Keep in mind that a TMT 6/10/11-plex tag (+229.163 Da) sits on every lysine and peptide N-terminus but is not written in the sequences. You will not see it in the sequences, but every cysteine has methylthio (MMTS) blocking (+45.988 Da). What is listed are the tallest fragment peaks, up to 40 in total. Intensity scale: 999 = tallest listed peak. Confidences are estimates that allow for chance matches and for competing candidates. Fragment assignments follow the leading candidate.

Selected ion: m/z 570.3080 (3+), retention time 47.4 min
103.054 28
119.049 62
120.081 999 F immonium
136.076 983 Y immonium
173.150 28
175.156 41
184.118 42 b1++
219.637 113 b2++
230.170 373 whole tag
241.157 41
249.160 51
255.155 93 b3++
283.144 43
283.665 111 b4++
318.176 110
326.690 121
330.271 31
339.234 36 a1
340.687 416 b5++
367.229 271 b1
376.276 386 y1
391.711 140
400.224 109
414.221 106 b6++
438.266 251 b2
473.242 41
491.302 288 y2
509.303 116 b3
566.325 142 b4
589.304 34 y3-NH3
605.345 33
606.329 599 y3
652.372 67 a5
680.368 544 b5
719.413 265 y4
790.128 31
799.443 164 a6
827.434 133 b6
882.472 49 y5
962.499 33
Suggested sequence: HAAGNFYIN(deam)DK
Estimated confidence: secure
Elemental formula: C72[13C]8H119N17[15N]2O22
Monoisotopic mass: 1707.8986 Da
Precursor mass error: +2.1 ppm
Share of listed intensity explained: 87%
Bond coverage: 10 of 10
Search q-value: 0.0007
From protein: Multifunctional fusion protein (ALDH4A1, G1T970)
Location: 546-556
Order taken from the database: none

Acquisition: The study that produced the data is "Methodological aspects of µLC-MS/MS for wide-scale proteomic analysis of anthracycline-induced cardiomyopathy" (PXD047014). Material from Oryctolagus cuniculus was analysed. Conditions of this sample: strain: New Zealand White; material: left ventricular myocardium; tmt channels: daunorubicin-treated and saline control, 3 animals each. The protease used was trypsin. The peptide ions were fragmented by HCD; the mass spectrometer was Q Exactive.